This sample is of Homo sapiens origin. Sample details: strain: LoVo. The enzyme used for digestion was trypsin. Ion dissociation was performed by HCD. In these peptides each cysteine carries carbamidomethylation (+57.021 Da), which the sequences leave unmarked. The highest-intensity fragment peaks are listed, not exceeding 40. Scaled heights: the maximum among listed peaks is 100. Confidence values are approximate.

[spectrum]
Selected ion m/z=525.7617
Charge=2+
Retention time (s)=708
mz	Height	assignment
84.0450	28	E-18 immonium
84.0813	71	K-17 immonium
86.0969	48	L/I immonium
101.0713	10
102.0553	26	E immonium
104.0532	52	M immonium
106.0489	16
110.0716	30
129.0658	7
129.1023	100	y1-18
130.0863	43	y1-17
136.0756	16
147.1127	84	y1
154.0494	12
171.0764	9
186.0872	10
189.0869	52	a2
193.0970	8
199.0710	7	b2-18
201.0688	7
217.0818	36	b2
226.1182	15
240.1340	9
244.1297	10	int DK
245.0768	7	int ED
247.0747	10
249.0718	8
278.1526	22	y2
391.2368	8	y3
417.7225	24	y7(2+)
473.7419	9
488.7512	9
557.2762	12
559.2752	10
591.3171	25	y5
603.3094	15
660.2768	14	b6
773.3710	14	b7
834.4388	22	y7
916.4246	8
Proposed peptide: SEDKAEIMK - high
Modified residues: none | Formula: C43H75N11O17S | Cleavages seen: 5 of 8 | Protein: RNA-binding protein 26 (RBM26, Q5T8P6) | Order not fixed by the main ion series: S1-E2, D3-K4, A5-E6